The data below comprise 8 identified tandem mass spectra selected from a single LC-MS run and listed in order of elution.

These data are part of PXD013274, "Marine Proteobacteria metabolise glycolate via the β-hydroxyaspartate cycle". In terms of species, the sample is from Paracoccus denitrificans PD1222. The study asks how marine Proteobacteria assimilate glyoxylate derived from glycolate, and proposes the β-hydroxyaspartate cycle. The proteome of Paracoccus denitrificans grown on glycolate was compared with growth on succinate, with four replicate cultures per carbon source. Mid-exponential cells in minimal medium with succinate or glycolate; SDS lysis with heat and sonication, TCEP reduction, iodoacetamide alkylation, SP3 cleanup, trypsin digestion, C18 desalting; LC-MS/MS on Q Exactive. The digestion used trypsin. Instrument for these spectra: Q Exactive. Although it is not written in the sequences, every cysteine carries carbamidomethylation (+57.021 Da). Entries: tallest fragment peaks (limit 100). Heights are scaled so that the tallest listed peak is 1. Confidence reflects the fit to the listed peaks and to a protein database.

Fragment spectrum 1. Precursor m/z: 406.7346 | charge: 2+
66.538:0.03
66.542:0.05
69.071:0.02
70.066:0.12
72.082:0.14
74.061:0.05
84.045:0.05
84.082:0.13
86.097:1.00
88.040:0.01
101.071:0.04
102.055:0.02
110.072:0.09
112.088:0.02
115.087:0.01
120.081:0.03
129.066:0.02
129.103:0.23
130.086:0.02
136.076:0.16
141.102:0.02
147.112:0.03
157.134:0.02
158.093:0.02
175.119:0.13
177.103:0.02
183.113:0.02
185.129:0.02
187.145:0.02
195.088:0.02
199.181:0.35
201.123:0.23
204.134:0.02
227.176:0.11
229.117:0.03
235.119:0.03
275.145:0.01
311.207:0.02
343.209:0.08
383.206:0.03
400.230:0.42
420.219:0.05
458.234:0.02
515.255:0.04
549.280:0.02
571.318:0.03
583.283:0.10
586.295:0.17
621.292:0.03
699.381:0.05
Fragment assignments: y1 = 175.119, y3 = 400.230, y4 = 515.255, y5 = 586.295, y6 = 699.381, b2 = 227.176, y1-NH3 = 158.093, y3-NH3 = 383.206, a2 = 199.181, internal-LA-CO = 157.134, internal-LA = 185.129, immonium P = 70.066, immonium Q-NH3 = 84.045, immonium L/I = 86.097, immonium D = 88.040, immonium Q = 101.071, immonium R-NH3 = 112.088
Likeliest peptide: LLADPQR
Confidence in the match: near certain
Modified residues: none | Neutral mass: 811.455 Da

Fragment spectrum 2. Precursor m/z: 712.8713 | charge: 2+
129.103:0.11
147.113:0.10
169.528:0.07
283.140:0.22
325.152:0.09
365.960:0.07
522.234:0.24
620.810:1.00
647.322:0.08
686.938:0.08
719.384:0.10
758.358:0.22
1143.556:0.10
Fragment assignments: y1 = 147.113, y5 = 522.234, y7 = 758.358, y11 = 1143.556, y12 2+ = 620.810, y1-H2O = 129.103, y13-H2O 2+ = 647.322, internal-PGQ = 283.140
Likeliest peptide: LAPGQSLHVSGCAK
Confidence in the match: very likely
Modified residues: only the fixed ones | Neutral mass: 1423.728 Da

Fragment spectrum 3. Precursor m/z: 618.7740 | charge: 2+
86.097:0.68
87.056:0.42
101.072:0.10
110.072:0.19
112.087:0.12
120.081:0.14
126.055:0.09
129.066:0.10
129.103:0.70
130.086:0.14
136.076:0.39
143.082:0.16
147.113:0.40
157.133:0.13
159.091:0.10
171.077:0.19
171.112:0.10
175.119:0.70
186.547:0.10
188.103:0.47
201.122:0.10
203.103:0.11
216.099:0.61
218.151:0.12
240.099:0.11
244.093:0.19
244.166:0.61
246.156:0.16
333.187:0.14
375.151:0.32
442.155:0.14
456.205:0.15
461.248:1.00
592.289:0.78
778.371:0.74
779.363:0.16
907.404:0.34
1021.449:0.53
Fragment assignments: y1 = 175.119, y2 = 246.156, y3 = 333.187, y5 = 461.248, y6 = 592.289, y7 = 778.371, y8 = 907.404, y9 = 1021.449, b2 = 216.099, b4-NH3 = 442.155, a1 = 87.056, a2 = 188.103, internal-GA-CO = 101.072, internal-GA = 129.066, internal-NE = 244.093, internal-WMG = 375.151, immonium R-NH3 = 112.087, immonium W = 159.091
Likeliest peptide: NTNEWMGASAR
Confidence in the match: near certain
Modified residues: none | Neutral mass: 1235.533 Da

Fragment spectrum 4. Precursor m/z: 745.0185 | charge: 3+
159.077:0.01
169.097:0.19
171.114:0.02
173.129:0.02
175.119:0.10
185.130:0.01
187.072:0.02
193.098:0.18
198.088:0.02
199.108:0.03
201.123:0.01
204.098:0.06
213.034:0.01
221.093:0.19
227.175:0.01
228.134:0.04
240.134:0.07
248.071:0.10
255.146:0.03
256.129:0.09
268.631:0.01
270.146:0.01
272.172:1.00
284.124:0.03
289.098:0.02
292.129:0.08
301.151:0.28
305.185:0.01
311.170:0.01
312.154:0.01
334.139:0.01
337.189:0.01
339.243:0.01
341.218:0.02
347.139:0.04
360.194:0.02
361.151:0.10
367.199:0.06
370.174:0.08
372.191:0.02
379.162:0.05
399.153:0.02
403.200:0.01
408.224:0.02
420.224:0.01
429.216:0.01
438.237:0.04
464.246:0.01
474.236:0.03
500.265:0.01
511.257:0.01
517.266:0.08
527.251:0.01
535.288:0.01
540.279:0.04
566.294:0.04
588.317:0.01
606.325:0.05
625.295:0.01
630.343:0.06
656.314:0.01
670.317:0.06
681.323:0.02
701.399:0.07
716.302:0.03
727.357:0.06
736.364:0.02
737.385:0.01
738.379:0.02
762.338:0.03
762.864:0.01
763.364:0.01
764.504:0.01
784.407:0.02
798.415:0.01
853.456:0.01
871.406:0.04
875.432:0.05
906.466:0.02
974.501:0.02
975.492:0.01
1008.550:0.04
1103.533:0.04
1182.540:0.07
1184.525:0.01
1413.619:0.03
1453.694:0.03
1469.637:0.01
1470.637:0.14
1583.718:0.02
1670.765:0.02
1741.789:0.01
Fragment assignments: y1 = 175.119, y2 = 272.172, y6 = 670.317, y7 = 798.415, y9 = 1008.550, y13 2+ = 727.357, y16 = 1741.789, y16 2+ = 871.406, b2 = 221.093, b3 = 292.129, b4 = 379.162, y2-NH3 = 255.146, y3-NH3 = 370.174, b4-H2O = 361.151, b5-H2O = 474.236, a2 = 193.098, internal-AS = 159.077, internal-AP = 169.097, internal-IG = 171.114, internal-SI-CO = 173.129, internal-GE = 187.072, internal-SI = 201.123, internal-PGE = 284.124, internal-GCA = 289.098, internal-PGED = 399.153
Likeliest peptide: GYASIGCAPCTSPIKPGEDPR
Confidence in the match: near certain
Modified residues: only the fixed ones | Neutral mass: 2232.034 Da

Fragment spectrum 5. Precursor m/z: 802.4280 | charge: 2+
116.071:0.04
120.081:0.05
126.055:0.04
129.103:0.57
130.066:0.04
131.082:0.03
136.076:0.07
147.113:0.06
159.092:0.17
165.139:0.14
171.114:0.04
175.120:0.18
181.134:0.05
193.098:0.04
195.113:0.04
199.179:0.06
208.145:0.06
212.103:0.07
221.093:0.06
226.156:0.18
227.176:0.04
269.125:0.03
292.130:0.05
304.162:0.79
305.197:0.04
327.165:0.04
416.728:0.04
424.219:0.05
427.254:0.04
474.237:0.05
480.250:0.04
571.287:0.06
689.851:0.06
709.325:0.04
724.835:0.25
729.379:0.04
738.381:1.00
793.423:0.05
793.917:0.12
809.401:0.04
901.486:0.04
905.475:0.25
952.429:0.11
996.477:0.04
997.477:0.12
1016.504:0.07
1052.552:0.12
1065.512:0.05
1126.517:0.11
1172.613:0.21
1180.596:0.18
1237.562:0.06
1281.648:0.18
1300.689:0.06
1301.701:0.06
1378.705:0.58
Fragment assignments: y1 = 175.120, y2 = 304.162, y7 = 905.475, y8 = 1052.552, y10 = 1180.596, y11 = 1281.648, y12 = 1378.705, y12 2+ = 689.851, y13 2+ = 738.381, b2 = 226.156, b12 = 1300.689, y13-H2O 2+ = 729.379, b2-H2O = 208.145, b3-H2O = 305.197, precursor-H2O 2+ = 793.423, precursor-NH3 2+ = 793.917, internal-PP = 195.113, internal-IL-CO = 199.179, internal-IL = 227.176, internal-PTGA = 327.165, internal-PPTGA = 424.219, internal-PTGAF = 474.237, internal-PPTGAF = 571.287, immonium F = 120.081, immonium Y = 136.076, b12 13C = 1301.701
Likeliest peptide: KPPTGAFPILYDER
Confidence in the match: near certain
Modified residues: none | Neutral mass: 1602.841 Da

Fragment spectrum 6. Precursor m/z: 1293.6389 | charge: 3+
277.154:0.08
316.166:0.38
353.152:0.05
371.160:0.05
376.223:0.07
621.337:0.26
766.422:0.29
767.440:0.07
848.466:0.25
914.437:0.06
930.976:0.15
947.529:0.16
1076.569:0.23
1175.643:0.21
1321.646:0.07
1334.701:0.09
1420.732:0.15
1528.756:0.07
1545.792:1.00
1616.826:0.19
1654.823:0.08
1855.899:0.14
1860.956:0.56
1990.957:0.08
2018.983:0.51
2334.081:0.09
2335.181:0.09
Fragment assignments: y6 = 621.337, y8 = 848.466, y9 = 947.529, y10 = 1076.569, y11 = 1175.643, y15 = 1545.792, y16 = 1616.826, y18 = 1860.956, y18 2+ = 930.976, b2 = 277.154, b3 = 376.223, b6 = 766.422, b12 = 1321.646, b13 = 1420.732, b15 = 1654.823, b18 = 1855.899, b19 = 2018.983, y15-NH3 = 1528.756, a19 = 1990.957, internal-PFA = 316.166
Likeliest peptide: LYVAYRPGQSGEVSFSGGYPFAPDSAVEVNIGGNVFK
Confidence in the match: very likely
Modified residues: none | Neutral mass: 3877.895 Da

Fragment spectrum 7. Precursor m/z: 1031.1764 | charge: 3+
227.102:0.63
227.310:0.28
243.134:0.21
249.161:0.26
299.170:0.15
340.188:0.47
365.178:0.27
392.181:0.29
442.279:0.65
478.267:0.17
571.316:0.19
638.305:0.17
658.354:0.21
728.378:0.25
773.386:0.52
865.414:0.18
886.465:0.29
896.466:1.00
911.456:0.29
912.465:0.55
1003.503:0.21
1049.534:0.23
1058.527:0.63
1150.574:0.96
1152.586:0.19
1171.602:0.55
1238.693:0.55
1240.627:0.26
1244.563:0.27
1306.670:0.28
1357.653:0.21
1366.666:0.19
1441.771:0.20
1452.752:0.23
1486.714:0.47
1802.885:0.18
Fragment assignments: y4 = 442.279, y5 = 571.316, y6 = 658.354, y7 = 773.386, y8 = 886.465, y9 = 1049.534, y10 = 1150.574, y12 = 1306.670, b11 = 1244.563, b12 = 1357.653, b13 = 1486.714, internal-EPL = 340.188, internal-YLD = 392.181
Likeliest peptide: SSDEIRDQIEALELDAGVTYLDSEPLGR
Confidence in the match: very likely
Modified residues: none | Neutral mass: 3090.507 Da

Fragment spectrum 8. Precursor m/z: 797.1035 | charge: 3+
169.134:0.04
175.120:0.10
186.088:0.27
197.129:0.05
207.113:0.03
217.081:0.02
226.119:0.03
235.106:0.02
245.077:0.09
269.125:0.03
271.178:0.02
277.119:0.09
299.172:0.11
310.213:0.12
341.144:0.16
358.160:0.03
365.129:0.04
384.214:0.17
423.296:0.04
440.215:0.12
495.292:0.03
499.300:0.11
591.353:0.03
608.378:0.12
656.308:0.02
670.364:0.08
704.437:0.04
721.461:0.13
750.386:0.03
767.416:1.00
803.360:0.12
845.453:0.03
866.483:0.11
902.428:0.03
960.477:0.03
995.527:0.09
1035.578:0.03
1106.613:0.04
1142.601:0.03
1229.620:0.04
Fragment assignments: y1 = 175.120, y4 = 499.300, y6 = 670.364, y7 = 767.416, y7 2+ = 384.214, y8 = 866.483, y9 = 995.527, y10 = 1142.601, y11 = 1229.620, b2 = 186.088, b3 = 299.172, b5 = 495.292, b6 = 608.378, b7 = 721.461, y7-NH3 = 750.386, b6-NH3 = 591.353, b7-NH3 = 704.437, a3 = 271.178, internal-PV-CO = 169.134, internal-PV = 197.129, internal-SF-CO = 207.113, internal-PQ = 226.119, internal-SF = 235.106, internal-PGN = 269.125, internal-FE = 277.119, internal-LPV = 310.213, internal-PQD = 341.144, internal-LPVL = 423.296, internal-PQDV = 440.215
Likeliest peptide: ANLPVLLPQDVSFEVPGNPLNR
Confidence in the match: near certain
Modified residues: none | Neutral mass: 2388.289 Da